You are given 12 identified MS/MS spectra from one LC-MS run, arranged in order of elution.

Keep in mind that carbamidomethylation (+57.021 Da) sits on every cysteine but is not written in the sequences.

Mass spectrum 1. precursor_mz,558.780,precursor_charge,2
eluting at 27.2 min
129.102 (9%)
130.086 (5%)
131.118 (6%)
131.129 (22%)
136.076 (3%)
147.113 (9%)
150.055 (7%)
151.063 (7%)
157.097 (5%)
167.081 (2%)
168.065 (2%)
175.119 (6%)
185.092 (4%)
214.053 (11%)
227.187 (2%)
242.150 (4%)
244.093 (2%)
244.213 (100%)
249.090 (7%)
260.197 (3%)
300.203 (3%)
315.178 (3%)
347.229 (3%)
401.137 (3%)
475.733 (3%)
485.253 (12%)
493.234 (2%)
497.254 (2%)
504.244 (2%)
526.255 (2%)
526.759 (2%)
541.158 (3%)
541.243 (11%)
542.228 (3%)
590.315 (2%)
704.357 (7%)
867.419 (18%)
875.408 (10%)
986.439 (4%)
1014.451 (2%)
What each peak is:
y1 +K 147.113
y2 +L 260.197
y7 875.408
b2 +LQ 242.150
y1-18 129.102
y1-17 130.086
y8-17 986.439
y8-18^2 493.234
Likeliest peptide: LQNENEELK
Chance of being right: 90%
Alternative assignments: none
Monoisotopic mass: 1115.5459 Da; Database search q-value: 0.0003; Precursor neutral mass: 1115.545 Da
Likely interfering peptide: TM[+15.9949]YNNESIK (2+), giving b2 249.090, y3 347.229, y5 590.315, y6 704.357, y7 867.419, y8 1014.451

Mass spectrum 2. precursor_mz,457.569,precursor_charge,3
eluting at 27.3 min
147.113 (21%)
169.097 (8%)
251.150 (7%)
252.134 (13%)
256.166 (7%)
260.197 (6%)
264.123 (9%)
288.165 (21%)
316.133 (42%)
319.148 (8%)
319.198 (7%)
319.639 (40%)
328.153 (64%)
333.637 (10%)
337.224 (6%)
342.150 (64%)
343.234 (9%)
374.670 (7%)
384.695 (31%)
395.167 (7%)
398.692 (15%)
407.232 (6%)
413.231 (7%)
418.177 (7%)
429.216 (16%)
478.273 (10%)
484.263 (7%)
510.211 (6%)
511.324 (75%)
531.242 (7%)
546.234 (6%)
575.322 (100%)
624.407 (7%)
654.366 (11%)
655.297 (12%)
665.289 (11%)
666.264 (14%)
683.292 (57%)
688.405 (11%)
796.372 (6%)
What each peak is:
y1 +K 147.113
y2 +I 260.197
y3 +M[+15.9949] 407.232
y4 +A 478.273
y5 +P 575.322
y5^2 288.165
y6 +L 688.405
b3 +CKE 418.177
b4 +Q 546.234
b5 +H 683.292
b5^2 342.150
b6 +L 796.372
b6^2 398.692
y3-64 343.234
y5-64 511.324
y5-64^2 256.166
y6-64 624.407
b5-17 666.264
b5-17^2 333.637
a5 655.297
int PA 169.097
int HL 251.150
int PAM[+15.9949] 316.133
int EQH 395.167
int LPAM[+15.9949] 429.216
Likeliest peptide: CKEQHLPAM[+15.9949]IK
Chance of being right: 99%
Alternative assignments: none
Monoisotopic mass: 1369.6846 Da; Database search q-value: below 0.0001; Precursor neutral mass: 1369.685 Da

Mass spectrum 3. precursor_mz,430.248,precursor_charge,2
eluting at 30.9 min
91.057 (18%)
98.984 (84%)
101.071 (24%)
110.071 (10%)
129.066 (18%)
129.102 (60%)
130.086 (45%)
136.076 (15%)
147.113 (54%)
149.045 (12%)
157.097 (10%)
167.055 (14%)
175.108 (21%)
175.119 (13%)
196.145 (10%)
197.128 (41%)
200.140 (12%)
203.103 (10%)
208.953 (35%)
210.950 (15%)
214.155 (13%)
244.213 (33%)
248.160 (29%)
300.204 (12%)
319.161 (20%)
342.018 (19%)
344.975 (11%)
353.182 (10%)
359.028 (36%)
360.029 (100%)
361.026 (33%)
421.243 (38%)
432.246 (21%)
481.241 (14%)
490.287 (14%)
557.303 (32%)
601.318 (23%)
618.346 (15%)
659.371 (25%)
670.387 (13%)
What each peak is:
y1 +K 147.113
y2 +T 248.160
y4 +EL 490.287
y5 +Q 618.346
y1-18 129.102
y1-17 130.086
y5-17 601.318
b3-17 353.182
b4-18 481.241
a1 101.071
a2 214.155
prec-18^2 421.243
Likeliest peptide: QLQELTK
Chance of being right: 99%
Alternative assignments: none
Monoisotopic mass: 858.4811 Da; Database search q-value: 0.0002; Precursor neutral mass: 858.481 Da

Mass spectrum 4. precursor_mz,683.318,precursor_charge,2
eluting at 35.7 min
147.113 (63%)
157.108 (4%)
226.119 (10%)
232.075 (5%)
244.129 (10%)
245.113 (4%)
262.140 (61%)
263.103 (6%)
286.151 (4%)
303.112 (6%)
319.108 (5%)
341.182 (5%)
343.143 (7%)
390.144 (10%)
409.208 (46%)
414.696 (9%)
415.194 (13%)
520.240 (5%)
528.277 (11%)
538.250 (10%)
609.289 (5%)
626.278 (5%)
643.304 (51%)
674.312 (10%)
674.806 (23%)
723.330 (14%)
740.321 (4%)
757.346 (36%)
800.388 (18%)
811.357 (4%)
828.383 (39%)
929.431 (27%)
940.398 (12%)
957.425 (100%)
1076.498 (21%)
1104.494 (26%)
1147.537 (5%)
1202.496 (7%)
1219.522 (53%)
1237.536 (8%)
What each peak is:
y1 +K 147.113
y2 +D 262.140
y3 +F 409.208
y4 +E 538.250
y5 +A 609.289
y6 +N 723.330
b2 +RE 286.151
b3 +E 415.194
b4 +I 528.277
b5 +D 643.304
b6 +N 757.346
b7 +A 828.383
b7^2 414.696
b8 +E 957.425
b9 +F 1104.494
b10 +D 1219.522
y2-18 244.129
y2-17 245.113
y4-18 520.240
b5-17 626.278
b6-17 740.321
b7-17 811.357
b8-17 940.398
b10-17 1202.496
a7 800.388
a8 929.431
a9 1076.498
prec-18^2 674.312
prec-17^2 674.806
int FD 263.103
Likeliest peptide: REEIDNAEFDK
Chance of being right: 99%
Alternative assignments: none
Monoisotopic mass: 1364.6208 Da; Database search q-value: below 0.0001; Precursor neutral mass: 1364.621 Da

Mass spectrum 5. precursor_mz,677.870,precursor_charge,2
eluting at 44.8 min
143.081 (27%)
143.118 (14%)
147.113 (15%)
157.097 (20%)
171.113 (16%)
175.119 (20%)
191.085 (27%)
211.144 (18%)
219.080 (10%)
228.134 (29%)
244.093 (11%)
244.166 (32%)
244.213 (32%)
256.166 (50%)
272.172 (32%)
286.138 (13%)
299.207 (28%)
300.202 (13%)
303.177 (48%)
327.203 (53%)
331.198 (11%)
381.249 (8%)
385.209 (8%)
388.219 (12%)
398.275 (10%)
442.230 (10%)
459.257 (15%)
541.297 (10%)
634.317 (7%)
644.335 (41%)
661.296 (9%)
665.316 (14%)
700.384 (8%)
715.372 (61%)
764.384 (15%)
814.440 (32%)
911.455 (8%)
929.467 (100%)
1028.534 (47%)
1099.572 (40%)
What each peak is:
y1 +K 147.113
y2 +P 244.166
y3 +S 331.198
y4 +G 388.219
y5 +A 459.257
y7 +GQ 644.335
y8 +A 715.372
y9 +V 814.440
y10 +D 929.467
y11 +V 1028.534
y12 +A 1099.572
b2 +VG 157.097
b3 +V 256.166
b4 +A 327.203
b6 +VD 541.297
y5-17 442.230
y10-18 911.455
a4 299.207
int VA-28 143.118
int VA 171.113
int GVA 228.134
int AVD 286.138
int VAVD 385.209
Likeliest peptide: VGVAVDVAGQAGSPK
Chance of being right: 99%
Alternative assignments: none
Monoisotopic mass: 1353.7252 Da; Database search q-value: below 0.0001; Precursor neutral mass: 1353.725 Da

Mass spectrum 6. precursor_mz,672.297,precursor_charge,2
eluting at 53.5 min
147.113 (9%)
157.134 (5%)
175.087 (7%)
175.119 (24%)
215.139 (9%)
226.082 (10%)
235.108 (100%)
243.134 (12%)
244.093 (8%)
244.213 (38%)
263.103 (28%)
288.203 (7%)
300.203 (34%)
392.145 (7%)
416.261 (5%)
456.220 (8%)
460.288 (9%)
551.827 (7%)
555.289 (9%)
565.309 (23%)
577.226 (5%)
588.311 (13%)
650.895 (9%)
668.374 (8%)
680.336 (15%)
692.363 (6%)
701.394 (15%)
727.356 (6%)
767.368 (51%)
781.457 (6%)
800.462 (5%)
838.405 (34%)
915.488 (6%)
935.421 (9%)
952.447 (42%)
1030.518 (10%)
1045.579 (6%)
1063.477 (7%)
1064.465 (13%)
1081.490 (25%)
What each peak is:
y1 +R 175.119
y2 +L 288.203
y4 +NY 565.309
y5 +D 680.336
y6 +S 767.368
y7 +A 838.405
y8 +N 952.447
y9 +E 1081.490
b2 +DF 263.103
b3 +E 392.145
b5 +NA 577.226
y8-17 935.421
y9-18 1063.477
y9-17 1064.465
a2 235.108
int EN-18 226.082
int EN 244.093
Likeliest peptide: DFENASDNYLR
Chance of being right: 99%
Alternative assignments: none
Monoisotopic mass: 1342.5790 Da; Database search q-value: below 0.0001; Precursor neutral mass: 1342.579 Da
Likely interfering peptide: LAQDDVLGDAVAR (2+), giving y4 416.261, y6 588.311, y7 701.394, y8 800.462, y9 915.488, y10 1030.518

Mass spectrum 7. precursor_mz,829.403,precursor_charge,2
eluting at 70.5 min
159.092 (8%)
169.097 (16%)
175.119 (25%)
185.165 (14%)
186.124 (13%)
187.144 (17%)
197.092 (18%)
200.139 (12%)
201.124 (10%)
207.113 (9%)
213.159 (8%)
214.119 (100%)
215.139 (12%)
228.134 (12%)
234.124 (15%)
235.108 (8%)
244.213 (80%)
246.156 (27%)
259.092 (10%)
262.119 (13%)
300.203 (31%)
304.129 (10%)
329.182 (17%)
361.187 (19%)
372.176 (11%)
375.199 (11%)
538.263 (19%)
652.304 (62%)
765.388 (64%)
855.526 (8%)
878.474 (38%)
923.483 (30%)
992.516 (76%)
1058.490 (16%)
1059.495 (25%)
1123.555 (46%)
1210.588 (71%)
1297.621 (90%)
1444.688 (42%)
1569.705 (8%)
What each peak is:
y1 +R 175.119
y2 +A 246.156
y3 +E 375.199
y4 +Y 538.263
y5 +N 652.304
y6 +I 765.388
y7 +L 878.474
y8 +N 992.516
y9 +M 1123.555
y10 +S 1210.588
y11 +S 1297.621
y12 +F 1444.688
b2 +VN 214.119
b3 +F 361.187
b2-17 197.092
a2 186.124
int NL-28 200.139
int FS-28 207.113
int NL 228.134
int NF-28 234.124
int FS 235.108
int NF 262.119
Likeliest peptide: VNFSSMNLINYEAR
Chance of being right: 99%
Alternative assignments: none
Monoisotopic mass: 1656.7930 Da; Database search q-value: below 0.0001; Precursor neutral mass: 1656.791 Da

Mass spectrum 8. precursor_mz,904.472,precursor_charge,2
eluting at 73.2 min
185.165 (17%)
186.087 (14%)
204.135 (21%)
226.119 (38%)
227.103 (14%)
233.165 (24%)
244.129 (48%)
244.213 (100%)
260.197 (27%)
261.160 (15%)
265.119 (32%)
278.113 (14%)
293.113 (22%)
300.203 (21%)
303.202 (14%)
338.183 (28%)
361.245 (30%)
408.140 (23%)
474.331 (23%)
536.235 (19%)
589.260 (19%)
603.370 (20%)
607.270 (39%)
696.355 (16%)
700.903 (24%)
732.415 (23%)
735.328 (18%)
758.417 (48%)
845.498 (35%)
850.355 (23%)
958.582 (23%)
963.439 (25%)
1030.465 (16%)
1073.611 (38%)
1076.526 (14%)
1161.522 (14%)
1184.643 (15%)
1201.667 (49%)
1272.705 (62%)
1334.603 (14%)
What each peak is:
y2 +IK 260.197
y3 +T 361.245
y4 +L 474.331
y5 +E 603.370
y6 +E 732.415
y7 +I 845.498
y8 +I 958.582
y9 +D 1073.611
y10 +Q 1201.667
y11 +A 1272.705
y12^2 +K 700.903
y13^2 +D 758.417
b2 +YE 293.113
b3 +D 408.140
b4 +K 536.235
b5 +A 607.270
b6 +Q 735.328
b7 +D 850.355
b8 +I 963.439
b9 +I 1076.526
b11 +EE 1334.603
y10-17 1184.643
b5-18 589.260
a2 265.119
int DK 244.129
Likeliest peptide: YEDKAQDIIEELTIK
Chance of being right: 99%
Alternative assignments: none
Monoisotopic mass: 1806.9251 Da; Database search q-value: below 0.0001; Precursor neutral mass: 1806.929 Da

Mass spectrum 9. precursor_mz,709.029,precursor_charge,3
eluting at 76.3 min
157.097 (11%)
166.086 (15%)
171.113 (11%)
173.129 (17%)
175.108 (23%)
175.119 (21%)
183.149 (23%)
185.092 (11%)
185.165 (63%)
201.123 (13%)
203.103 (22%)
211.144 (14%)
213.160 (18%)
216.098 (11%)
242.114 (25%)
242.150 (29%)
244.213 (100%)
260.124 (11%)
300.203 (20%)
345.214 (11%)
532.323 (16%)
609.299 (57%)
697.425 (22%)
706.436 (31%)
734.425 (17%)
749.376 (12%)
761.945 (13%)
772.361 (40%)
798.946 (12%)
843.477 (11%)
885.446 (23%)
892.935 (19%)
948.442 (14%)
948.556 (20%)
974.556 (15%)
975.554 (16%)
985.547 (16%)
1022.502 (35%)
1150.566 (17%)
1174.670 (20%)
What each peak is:
y1 +R 175.119
y5 609.299
y6 +Y 772.361
y7 +L 885.446
y8 +H 1022.502
y9 +Q 1150.566
y12^2 +SFL 749.376
y15^2 +SAE 892.935
b2 +VI 213.160
y16-17^2 948.442
a2 185.165
Likeliest peptide: VIQSAESFLQHLYPSYSR
Chance of being right: 99%
Alternative assignments: none
Monoisotopic mass: 2124.0640 Da; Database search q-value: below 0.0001; Precursor neutral mass: 2124.065 Da

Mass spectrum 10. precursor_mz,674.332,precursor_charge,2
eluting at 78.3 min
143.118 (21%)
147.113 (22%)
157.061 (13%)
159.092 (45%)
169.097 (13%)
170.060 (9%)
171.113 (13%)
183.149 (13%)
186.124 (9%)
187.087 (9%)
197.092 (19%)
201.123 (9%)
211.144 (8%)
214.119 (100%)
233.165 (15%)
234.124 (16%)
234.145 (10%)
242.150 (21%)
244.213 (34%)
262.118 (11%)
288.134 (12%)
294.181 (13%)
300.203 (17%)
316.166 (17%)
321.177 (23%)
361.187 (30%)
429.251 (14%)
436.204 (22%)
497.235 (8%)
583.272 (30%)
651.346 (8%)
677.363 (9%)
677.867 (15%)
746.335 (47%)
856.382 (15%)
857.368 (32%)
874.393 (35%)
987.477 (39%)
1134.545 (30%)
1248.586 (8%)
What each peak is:
y1 +K 147.113
y2 +S 234.145
y3 +S 321.177
y4 +D 436.204
y5 +F 583.272
y6 +Y 746.335
y7 +Q 874.393
y8 +L 987.477
y9 +F 1134.545
y10 +N 1248.586
b2 +VN 214.119
b3 +F 361.187
y7-18 856.382
y7-17 857.368
b2-17 197.092
a2 186.124
int NF-28 234.124
int LQ 242.150
int NF 262.118
Likeliest peptide: VNFLQYFDSSK
Chance of being right: 99%
Alternative assignments: none
Monoisotopic mass: 1346.6507 Da; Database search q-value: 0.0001; Precursor neutral mass: 1346.649 Da

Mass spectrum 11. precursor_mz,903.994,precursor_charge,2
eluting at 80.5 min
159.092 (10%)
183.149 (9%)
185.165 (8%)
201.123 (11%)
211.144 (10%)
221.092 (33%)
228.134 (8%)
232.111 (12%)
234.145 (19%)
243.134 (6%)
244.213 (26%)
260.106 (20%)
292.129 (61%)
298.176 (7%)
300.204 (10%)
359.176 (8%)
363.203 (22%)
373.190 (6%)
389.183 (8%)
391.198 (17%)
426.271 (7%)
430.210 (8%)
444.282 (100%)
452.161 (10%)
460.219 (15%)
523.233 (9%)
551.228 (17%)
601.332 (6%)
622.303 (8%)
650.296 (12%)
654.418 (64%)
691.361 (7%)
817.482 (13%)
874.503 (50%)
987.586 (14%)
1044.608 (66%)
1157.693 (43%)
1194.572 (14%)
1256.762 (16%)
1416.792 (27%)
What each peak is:
y2 +SK 234.145
y4 +PL 444.282
y6 +PL 654.418
y7 +Y 817.482
y8 +G 874.503
y9 +I 987.586
y10 +G 1044.608
y11 +I 1157.693
y12 +V 1256.762
y13 +C 1416.792
b2 +YG 221.092
b3 +A 292.129
b4 +V 391.198
b5 +C 551.228
b6 +V 650.296
y4-18 426.271
b4-18 373.190
a4 363.203
a5 523.233
a6 622.303
int PL-28 183.149
int LS 201.123
int PL 211.144
int GAV 228.134
int VC-28 232.111
int VC 260.106
int PLS 298.176
int VCV 359.176
int AVCV 430.210
Likeliest peptide: YGAVCVIGIGYPLPLSK
Chance of being right: 99%
Alternative assignments: none
Monoisotopic mass: 1805.9750 Da; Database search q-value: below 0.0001; Precursor neutral mass: 1805.973 Da

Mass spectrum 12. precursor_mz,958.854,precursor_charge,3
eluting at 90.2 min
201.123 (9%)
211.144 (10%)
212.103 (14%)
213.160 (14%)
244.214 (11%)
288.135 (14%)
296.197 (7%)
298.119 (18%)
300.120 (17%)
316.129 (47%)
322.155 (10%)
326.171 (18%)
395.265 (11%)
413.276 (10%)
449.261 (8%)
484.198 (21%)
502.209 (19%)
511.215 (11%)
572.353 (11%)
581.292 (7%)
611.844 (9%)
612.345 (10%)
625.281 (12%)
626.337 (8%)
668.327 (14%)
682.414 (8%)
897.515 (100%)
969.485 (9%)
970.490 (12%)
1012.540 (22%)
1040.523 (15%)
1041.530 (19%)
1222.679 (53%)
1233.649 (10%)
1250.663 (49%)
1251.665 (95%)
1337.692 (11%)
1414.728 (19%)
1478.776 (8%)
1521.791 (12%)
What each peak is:
y5 572.353
y8 +PEV 897.515
y8^2 449.261
y9 +D 1012.540
y11 +PL 1222.679
y11^2 611.844
y14 +PSD 1521.791
b2 +VL 213.160
b4 +LS 413.276
b4-18 395.265
b7-18 682.414
int PSD 300.120
int DPL 326.171
int PNPSD 511.215
int PSDPLD 625.281
y11^2 M+1 612.345
Likeliest peptide: VLLSISSLLTDPNPSDPLDPEVANVLR
Chance of being right: 90%
Alternative assignments: none
Monoisotopic mass: 2873.5386 Da; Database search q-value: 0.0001; Precursor neutral mass: 2873.540 Da
Likely interfering peptide: EWWYPLATSISGTEFK (2+), giving b2 316.129, b3 502.209, y5 581.292, y6 668.327, y9 969.485, y10 1040.523, y12 1250.663

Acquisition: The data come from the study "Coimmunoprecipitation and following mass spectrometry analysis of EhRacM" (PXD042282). Sample origin: Entamoeba histolytica HM-1:IMSS. Recorded for this sample: strain: HM-1:IMSS; material: trophozoites; genotype: empty vector (pEhEx-HA mock); treatment: DSP crosslinking; medium: BIS medium; extract: anti-HA co-immunoprecipitation eluate. The protease used was trypsin. MS/MS acquired on Orbitrap Fusion Lumos.